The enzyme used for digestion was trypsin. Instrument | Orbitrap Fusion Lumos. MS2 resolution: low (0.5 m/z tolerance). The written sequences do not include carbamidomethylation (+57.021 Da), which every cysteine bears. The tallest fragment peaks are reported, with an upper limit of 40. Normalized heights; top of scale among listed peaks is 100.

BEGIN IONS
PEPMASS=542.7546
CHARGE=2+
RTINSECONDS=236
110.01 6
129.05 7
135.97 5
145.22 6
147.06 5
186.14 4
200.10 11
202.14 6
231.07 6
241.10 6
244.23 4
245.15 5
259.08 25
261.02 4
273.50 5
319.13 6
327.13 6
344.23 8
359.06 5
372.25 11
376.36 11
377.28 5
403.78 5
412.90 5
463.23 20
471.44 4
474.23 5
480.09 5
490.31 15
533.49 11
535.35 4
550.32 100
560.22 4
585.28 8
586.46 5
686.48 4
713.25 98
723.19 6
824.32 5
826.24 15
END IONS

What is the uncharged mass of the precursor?
Neutral mass = 2 × (m/z − 1.00728) = 1083.495 Da.

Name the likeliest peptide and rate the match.
GSNLYSSGGSR
Match confidence: very strong, 99%

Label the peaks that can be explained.
135.97 -> imm. Y, 145.22 -> b2, 231.07 -> a3, 241.10 -> b3-H2O, 244.23 -> y2-H2O, 245.15 -> y2-NH3, 259.08 -> b3, 319.13 -> y3, 344.23 -> a4, 372.25 -> b4, 376.36 -> y4, 463.23 -> y5, 535.35 -> b5, 550.32 -> y6, 713.25 -> y7, 826.24 -> y8

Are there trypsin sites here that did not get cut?
None present.

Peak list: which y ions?
y3, y4, y5, y6, y7 and y8.